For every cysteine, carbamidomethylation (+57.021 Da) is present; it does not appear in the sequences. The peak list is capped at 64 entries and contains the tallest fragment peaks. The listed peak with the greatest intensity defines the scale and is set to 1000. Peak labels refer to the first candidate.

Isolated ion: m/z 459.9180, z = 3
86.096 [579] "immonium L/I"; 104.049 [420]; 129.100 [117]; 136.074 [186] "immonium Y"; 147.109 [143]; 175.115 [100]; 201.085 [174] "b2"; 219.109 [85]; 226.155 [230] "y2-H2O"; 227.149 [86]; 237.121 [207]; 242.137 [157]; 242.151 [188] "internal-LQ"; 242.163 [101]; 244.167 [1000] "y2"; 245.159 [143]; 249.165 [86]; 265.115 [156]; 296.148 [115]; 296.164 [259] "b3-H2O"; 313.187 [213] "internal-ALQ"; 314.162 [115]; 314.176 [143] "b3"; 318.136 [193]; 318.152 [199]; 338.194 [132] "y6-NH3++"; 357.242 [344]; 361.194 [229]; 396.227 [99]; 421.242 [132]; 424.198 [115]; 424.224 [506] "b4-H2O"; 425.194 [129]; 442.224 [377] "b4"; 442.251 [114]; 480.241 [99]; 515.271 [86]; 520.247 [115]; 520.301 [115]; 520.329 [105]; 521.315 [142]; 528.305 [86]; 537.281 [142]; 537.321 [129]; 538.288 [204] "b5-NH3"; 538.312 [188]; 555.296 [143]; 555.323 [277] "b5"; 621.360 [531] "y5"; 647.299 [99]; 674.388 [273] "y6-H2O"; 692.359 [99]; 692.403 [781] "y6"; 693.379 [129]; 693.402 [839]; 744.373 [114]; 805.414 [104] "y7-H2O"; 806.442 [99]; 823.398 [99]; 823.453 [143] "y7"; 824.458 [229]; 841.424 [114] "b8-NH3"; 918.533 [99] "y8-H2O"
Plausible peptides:
#1 EALQLMATYLPK | 99%
Modifications: none | Calculated monoisotopic mass: 1376.7374 Da | Error: -3.8 ppm | Matched intensity: 50% | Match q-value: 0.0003 | Protein: 26S proteasome non-ATPase regulatory subunit 1 (PSMD1, Q99460) | Protein positions: 418-429 | Observed mass: 1376.732 Da | Order taken from the database: E1-A2, T8-L10, P11-K12

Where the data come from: The sample derives from Homo sapiens. Conditions of this sample: material: induced pluripotent stem cells; strain: 32R1-P32. The proteins had been digested by trypsin. What were the spectra measured on? TripleTOF 5600.